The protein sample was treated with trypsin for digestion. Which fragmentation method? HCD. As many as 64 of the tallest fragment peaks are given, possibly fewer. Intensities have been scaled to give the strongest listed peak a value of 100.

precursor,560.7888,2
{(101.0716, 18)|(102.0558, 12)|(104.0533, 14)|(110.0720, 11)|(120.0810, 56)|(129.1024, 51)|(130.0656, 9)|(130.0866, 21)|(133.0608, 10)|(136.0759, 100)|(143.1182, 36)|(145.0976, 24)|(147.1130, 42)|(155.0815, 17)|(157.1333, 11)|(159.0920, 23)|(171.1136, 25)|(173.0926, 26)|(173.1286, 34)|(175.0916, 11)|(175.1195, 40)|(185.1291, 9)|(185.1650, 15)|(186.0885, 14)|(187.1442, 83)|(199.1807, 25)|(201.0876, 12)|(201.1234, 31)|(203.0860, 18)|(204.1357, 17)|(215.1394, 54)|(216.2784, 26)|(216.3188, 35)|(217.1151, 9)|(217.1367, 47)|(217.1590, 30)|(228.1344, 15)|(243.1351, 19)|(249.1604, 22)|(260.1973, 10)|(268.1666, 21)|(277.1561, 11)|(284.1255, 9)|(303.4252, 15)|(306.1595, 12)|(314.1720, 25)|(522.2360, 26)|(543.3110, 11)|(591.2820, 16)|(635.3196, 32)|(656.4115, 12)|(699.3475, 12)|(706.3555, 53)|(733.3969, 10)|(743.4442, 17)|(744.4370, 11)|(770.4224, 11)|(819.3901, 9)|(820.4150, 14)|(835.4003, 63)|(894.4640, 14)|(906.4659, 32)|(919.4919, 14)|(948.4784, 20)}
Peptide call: ATIEALSEMR
Certainty: 0.99
Formula: C46H81N13O17S; Share of listed intensity explained: 25%; Backbone bonds with an ion: 7 of 9
Identified fragments: 175.1195 is y1, 306.1595 is y2, 522.2360 is y4, 635.3196 is y5, 706.3555 is y6, 835.4003 is y7, 948.4784 is y8, 173.0926 is b2, 155.0815 is b2-18, 268.1666 is b3-18, 145.0976 is a2, 314.1720 is internal IEA, 102.0558 is immonium E, 104.0533 is immonium M